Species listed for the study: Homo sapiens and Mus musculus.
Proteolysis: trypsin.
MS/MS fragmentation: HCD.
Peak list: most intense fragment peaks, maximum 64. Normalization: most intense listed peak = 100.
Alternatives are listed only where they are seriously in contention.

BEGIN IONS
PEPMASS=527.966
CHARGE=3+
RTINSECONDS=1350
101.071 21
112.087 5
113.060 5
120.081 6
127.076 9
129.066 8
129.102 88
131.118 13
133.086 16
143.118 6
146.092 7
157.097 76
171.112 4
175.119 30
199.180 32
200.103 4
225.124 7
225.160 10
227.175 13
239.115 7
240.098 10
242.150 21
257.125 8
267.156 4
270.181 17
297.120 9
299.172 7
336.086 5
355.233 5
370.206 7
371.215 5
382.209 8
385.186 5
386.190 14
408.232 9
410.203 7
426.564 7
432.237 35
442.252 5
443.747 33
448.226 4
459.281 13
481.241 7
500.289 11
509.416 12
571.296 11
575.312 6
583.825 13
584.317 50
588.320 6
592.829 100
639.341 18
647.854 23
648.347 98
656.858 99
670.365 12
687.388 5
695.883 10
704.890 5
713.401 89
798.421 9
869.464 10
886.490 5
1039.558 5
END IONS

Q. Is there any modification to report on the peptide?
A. Yes (carbamylation on the N-terminus).

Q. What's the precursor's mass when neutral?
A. 1580.876 Da. Working: subtract the proton mass 1.00728 from the m/z, then multiply by 3.

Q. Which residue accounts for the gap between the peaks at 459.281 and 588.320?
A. gap=129.039; residue=glutamate (E); residue mass=129.043

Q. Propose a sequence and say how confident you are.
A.
- (carb)-LLQQGLAQVEAGRR, probability 0.90

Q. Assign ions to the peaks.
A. 175.12 is y1, 459.28 is y4, 588.32 is y5, 687.39 is y6, 408.23 is y7(2+), 886.49 is y8, 443.75 is y8(2+), 500.29 is y9(2+), 592.83 is y11(2+), 656.86 is y12(2+), 713.40 is y13(2+), 157.10 is b1, 270.18 is b2, 371.22 is y3-NH3, 442.25 is y4-NH3, 571.30 is y5-NH3, 670.37 is y6-NH3, 798.42 is y7-NH3, 869.46 is y8-NH3, 1039.56 is y10-NH3, 583.83 is y11-H2O(2+), 584.32 is y11-NH3(2+), 647.85 is y12-H2O(2+), 648.35 is y12-NH3(2+), 704.89 is y13-NH3(2+), 695.88 is b13-NH3(2+), 129.10 is a1, 129.07 is AG internal, 143.12 is GL-CO internal, 171.11 is GL internal, 200.10 is AQ internal, 242.15 is LQ internal, 257.13 is QQ internal, 299.17 is QGL internal, 370.21 is LQQ internal, 101.07 is imm(Q), 112.09 is imm(R-NH3)

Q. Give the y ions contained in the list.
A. y1, y4, y5, y6, y7, y8, y9, y11, y12 and y13.

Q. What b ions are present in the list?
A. b1 and b2.